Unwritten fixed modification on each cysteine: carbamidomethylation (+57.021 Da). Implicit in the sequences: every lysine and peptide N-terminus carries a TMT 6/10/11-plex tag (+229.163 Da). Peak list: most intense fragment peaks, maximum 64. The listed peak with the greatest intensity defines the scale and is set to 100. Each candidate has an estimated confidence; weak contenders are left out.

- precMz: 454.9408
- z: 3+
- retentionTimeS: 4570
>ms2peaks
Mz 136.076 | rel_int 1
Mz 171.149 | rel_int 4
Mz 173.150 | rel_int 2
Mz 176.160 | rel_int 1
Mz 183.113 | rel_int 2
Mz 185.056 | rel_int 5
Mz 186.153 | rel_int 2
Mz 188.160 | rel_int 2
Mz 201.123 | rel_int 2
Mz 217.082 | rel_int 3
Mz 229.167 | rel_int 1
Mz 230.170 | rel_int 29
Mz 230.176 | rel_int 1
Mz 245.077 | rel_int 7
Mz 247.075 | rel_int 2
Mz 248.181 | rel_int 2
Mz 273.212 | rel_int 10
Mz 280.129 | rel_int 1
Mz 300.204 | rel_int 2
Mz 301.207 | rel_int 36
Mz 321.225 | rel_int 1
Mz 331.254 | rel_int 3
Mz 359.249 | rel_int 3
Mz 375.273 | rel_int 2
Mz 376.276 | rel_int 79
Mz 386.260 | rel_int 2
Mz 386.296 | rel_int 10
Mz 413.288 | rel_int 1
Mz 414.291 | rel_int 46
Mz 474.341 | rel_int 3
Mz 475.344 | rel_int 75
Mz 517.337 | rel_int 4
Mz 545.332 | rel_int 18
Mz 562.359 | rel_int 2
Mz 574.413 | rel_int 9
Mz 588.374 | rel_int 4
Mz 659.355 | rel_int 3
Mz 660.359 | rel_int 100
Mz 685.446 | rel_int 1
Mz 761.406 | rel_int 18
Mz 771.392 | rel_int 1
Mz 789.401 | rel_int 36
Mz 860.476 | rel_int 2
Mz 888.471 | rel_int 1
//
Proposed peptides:
1. ALMDEVVK (near certain)
Mods: only the fixed ones | Matched intensity: 91% | Source protein: Phosphoglycerate kinase 1 (PGK1, P00558) | Protein positions: 354-361 | Measured neutral mass: 1361.801 Da
Interpreted peaks: 376.276 [y1], 475.344 [y2], 574.413 [y3], 301.207 [b1], 414.291 [b2], 545.332 [b3], 660.359 [b4], 789.401 [b5], 888.471 [b6], 359.249 [y1-17], 685.446 [y4-18], 771.392 [b5-18], 273.212 [a1], 386.296 [a2], 517.337 [a3], 761.406 [a5], 860.476 [a6], 217.082 [internal DE-28], 245.077 [internal DE], 247.075 [internal MD], 230.170 [whole tag]

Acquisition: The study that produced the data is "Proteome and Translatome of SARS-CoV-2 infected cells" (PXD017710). The origin of the sample is Homo sapiens. Sample details: run type: fraction series; material: cells; fraction: 4. Digested with trypsin. Instrument = Q Exactive HF; fragmentation = HCD.